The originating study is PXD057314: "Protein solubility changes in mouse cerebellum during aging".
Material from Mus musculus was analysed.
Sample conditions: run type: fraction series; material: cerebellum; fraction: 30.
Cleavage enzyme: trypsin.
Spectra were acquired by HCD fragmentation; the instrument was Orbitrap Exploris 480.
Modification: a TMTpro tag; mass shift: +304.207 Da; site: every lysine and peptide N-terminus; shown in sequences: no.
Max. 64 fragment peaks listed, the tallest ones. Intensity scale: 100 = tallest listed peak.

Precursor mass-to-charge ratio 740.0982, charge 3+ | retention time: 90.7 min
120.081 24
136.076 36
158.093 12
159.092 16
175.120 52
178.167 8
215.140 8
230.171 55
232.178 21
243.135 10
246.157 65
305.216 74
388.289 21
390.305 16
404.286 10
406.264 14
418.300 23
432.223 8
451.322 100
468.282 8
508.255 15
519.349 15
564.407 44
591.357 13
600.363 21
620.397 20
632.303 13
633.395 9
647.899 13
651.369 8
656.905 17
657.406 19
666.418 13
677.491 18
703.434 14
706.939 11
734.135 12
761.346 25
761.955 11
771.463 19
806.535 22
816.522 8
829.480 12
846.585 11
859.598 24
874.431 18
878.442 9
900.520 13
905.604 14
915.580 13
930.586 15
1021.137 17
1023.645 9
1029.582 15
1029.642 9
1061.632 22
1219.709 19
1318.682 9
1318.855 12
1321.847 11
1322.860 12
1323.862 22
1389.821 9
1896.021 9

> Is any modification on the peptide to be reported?
None to report.

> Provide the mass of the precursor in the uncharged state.
Result 2217.273 Da; calc: (m/z − 1.00728) × 3.

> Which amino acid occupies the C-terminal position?
Residue: arginine (R).

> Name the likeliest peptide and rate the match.
LTFYAVSAPEKLDR
Probability correct: 99%
Could also be: none

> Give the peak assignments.
Imm-F at 120.081, Imm-Y at 136.076, y(1)-NH3 at 158.093, y(1) at 175.120, intact tag at 305.216, a(1) at 390.305, b(1) at 418.300, b(2) at 519.349, b(3) at 666.418, b(4) at 829.480, b(5) at 900.520, y(6) at 1061.632, y(8) at 1219.709, y(10) at 1389.821

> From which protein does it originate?
Protein EFR3 homolog A (Efr3a, Q8BG67), residues 40 to 53.

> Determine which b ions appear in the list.
b1, b2, b3, b4 and b5.

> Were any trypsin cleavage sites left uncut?
Uncut after K11; total 1.

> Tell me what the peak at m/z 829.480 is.
Peak m/z 829.480 -> b(4): the first 4 residues (LTFY), charge 1+.